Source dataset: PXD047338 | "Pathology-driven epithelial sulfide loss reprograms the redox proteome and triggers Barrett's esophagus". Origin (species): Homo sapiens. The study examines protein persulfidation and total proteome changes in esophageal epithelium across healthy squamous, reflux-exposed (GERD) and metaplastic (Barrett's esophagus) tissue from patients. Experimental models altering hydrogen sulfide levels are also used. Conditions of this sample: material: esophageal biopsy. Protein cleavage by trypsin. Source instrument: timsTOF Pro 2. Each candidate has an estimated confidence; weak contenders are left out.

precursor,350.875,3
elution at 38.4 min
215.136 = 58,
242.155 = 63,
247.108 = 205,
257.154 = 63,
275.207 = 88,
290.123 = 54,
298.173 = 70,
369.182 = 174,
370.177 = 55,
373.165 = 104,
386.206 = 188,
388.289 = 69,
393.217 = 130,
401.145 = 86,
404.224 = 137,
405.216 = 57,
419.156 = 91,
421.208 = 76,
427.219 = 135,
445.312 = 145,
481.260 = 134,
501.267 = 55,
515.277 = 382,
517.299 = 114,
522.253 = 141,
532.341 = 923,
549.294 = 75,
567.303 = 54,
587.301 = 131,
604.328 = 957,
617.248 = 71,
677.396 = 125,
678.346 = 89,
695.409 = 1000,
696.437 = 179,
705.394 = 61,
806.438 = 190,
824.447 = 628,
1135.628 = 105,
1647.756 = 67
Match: LLEYSGLKK
Match probability: 0.99
Other contenders: none found
Share of listed intensity explained: 44%
Cleavages seen: 6 of 8
Measured neutral mass: 1049.603 Da
Residues whose order the peaks leave open: none
Annotated peaks: {"275.207": "y2", "388.289": "y3", "421.208": "internal YSGL", "445.312": "y4", "501.267": "b4-H2O", "532.341": "y5", "677.396": "y6-H2O", "695.409": "y6", "806.438": "y7-H2O", "824.447": "y7"}